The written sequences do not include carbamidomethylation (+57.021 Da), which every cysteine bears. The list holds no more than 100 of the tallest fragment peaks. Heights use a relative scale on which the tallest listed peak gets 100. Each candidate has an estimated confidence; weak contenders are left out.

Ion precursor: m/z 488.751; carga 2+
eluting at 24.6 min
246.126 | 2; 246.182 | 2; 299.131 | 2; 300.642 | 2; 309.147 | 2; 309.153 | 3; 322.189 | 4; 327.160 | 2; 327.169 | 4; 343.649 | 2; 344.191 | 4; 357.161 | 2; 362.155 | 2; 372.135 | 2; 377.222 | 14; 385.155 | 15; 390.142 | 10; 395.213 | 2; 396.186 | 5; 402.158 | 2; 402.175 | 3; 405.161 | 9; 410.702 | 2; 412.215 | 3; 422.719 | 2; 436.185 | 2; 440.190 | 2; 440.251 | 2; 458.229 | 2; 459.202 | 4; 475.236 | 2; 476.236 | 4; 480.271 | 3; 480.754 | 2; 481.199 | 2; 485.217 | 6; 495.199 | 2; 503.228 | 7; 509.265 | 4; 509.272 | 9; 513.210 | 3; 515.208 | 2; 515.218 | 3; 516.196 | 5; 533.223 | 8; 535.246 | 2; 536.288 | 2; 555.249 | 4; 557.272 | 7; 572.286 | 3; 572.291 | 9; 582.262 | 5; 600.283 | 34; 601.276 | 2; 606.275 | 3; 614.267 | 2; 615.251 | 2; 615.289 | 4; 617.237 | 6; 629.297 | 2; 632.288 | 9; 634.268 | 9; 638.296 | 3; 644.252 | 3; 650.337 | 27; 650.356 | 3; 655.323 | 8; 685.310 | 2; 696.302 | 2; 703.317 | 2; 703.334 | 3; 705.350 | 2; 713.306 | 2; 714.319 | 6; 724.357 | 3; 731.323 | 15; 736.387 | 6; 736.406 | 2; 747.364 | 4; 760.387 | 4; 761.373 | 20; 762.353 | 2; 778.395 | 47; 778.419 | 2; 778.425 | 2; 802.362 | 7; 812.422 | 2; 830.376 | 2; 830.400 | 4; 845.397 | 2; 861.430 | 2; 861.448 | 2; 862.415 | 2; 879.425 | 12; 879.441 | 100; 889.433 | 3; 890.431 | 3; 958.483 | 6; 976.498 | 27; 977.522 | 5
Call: PTQCLMVK - 99%
Share of listed intensity explained: 54%
Bond coverage: 5 of 7
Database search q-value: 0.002
Observed mass: 975.487 Da
Peptide ends: one end was not made by the enzyme
Assigned peaks:
mz,ion
246.182,y2
309.153,b3-H2O
327.169,b3
372.135,internal TQC-H2O
377.222,y3
390.142,internal TQC
405.161,internal CLM
503.228,internal TQCL
533.223,internal QCLM
572.286,a5
600.283,b5
650.337,y5
713.306,b6-H2O
731.323,b6
761.373,y6-NH3
778.395,y6
861.430,y7-H2O
862.415,y7-NH3
879.441,y7
976.498,p

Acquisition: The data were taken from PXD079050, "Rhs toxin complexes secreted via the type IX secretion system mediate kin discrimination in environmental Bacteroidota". The sample was obtained from Chryseobacterium nematophagum. Conditions of this sample: material: culture supernatant (secreted proteins); time: overnight culture; extract: TCA precipitation. Cleavage enzyme: trypsin. Data were collected on timsTOF HT.